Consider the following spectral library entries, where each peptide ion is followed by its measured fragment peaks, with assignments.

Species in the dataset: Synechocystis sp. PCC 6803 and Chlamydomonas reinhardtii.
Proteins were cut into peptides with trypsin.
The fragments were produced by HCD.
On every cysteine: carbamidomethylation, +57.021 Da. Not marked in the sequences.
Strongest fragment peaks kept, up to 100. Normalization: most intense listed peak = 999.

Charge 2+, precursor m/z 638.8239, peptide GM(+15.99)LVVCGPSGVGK
124.039 / 281
136.076 / 127
147.113 / 128 (y1)
163.413 / 115
188.037 / 416
205.064 / 908 (b2)
226.278 / 999
229.118 / 128
239.113 / 138
260.328 / 120
306.483 / 116
318.147 / 793 (b3)
389.221 / 181 (a4)
392.214 / 132
417.215 / 186 (b4)
422.870 / 116
452.287 / 109 (b5-CH4SO)
491.222 / 146
520.270 / 175
544.311 / 201 (y6)
564.986 / 113
601.331 / 435 (y7)
619.341 / 195
620.267 / 210
701.291 / 114
719.337 / 217
748.373 / 162
761.357 / 621 (y8)
860.430 / 986 (y9)
959.495 / 503 (y10)
1073.583 / 184
Probability: 99%

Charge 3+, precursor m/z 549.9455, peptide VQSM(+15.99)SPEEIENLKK
129.066 / 115
129.102 / 213 (y1-H2O)
130.086 / 96 (y1-NH3)
136.088 / 74
149.904 / 58
154.050 / 94
175.118 / 186
194.081 / 135
200.103 / 108
211.108 / 163 (b2-NH3)
226.263 / 142
226.278 / 999
227.102 / 81
228.134 / 187 (b2)
235.075 / 219
241.403 / 65
265.100 / 67
275.206 / 110 (y2)
303.176 / 68
314.144 / 93
315.439 / 74
333.076 / 66
338.245 / 65
356.144 / 71 (PEE internal)
364.565 / 90
382.207 / 86
401.191 / 66
465.172 / 66
502.332 / 171 (y4)
509.209 / 80
544.317 / 185
584.816 / 79 (y10-H2O(2+))
593.820 / 205 (y10(2+))
631.377 / 215 (y5)
673.360 / 557
710.848 / 107 (y12(2+))
744.457 / 119 (y6)
786.448 / 273
789.739 / 76
873.502 / 85 (y7)
874.502 / 150
900.489 / 212
1079.933 / 68
1099.599 / 205 (y9)
1186.629 / 208 (y10)
Probability: 99%

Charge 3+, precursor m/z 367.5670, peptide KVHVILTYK
129.102 / 164 (y1-H2O)
130.086 / 127 (y1-NH3)
136.076 / 143 (imm(Y))
138.617 / 48
141.510 / 49
147.113 / 161 (y1)
168.712 / 55
217.113 / 53
226.275 / 999
237.135 / 85
263.624 / 51
265.128 / 60
297.134 / 51
310.176 / 155 (y2)
348.203 / 179 (b3-NH3)
364.197 / 137
365.229 / 67 (b3)
411.221 / 127 (y3)
447.271 / 104 (b4-NH3)
455.107 / 54
464.298 / 129 (b4)
464.870 / 48
476.125 / 54
489.703 / 50
501.627 / 60
524.306 / 123 (y4)
631.048 / 53
634.529 / 60
637.394 / 55 (y5)
883.633 / 66
941.388 / 53
Probability: 99%